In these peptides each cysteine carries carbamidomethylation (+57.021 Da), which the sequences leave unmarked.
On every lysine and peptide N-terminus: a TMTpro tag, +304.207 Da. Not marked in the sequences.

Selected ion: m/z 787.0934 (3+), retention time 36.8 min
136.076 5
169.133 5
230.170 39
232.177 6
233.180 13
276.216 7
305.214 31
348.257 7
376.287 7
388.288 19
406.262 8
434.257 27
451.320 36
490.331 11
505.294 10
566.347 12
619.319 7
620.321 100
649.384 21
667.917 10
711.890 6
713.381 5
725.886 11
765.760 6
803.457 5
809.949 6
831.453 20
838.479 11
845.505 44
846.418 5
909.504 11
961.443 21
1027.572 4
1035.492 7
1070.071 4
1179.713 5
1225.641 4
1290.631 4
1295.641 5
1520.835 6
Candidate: EADPEDGKPVM[Oxidation]DK - 99%
Calculated mass: 2358.2559 Da
Bonds covered: 9 of 12
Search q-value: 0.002
Protein: Calpastatin (CAST, P20810)
Protein's organism: Homo sapiens
Measured neutral mass: 2358.258 Da
Order not fixed by the main ion series: P4-E5, G7-K8, P9-V10
Fragment assignments: 305.214 tag ion; 406.262 a1; 434.257 b1; 451.320 y1; 490.331 internal GK; 505.294 b2; 566.347 y2; 620.321 b3; 649.384 y3-CH4SO; 713.381 y3; 725.886 b8^2; 765.760 parent-CH4SO^3; 831.453 internal PEDGK; 845.505 y5-CH4SO; 846.418 b5; 909.504 y5; 961.443 b6

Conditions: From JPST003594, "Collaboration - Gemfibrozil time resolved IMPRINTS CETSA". Biological source: Homo sapiens. The sample: strain: PC3; fraction: 5. Digestion of the proteins employed trypsin. Instrument used: Q Exactive. Fragmentation used: HCD.